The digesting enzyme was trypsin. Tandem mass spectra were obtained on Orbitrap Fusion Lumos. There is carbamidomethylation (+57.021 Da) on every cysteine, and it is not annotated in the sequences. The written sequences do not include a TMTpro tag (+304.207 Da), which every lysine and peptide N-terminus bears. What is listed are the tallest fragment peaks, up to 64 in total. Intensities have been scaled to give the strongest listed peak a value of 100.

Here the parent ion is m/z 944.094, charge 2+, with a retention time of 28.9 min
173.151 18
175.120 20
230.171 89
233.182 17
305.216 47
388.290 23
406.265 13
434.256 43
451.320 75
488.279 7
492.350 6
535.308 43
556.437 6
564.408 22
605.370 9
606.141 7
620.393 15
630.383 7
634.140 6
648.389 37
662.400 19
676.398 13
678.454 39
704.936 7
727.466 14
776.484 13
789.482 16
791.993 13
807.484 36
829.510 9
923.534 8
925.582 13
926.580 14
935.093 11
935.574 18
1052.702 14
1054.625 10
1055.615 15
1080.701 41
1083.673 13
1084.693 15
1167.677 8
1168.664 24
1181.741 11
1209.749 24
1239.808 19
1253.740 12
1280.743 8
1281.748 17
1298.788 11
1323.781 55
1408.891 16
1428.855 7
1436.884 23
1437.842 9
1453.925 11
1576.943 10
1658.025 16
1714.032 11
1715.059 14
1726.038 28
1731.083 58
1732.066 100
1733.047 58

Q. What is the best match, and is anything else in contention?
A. ETIKENIK
ID confidence: 99%
Alternatives: none in contention

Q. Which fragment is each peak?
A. whole tag = 305.216; a1 = 406.265; b1 = 434.256; y1 = 451.320; b2 = 535.308; y2 = 564.408; b5^2 = 605.370; y5^2 = 620.393; b3-18 = 630.383; b3 = 648.389; b6^2 = 662.400; internal KEN = 676.398; y3 = 678.454; y7^2 = 727.466; internal TIKE = 776.484; y4-18 = 789.482; y4 = 807.484; precursor-18^2 = 935.093; precursor-17^2 = 935.574; a4 = 1052.702; b4 = 1080.701; a5 = 1181.741; b5 = 1209.749; y5 = 1239.808; b6 = 1323.781; b7 = 1436.884; y7 = 1453.925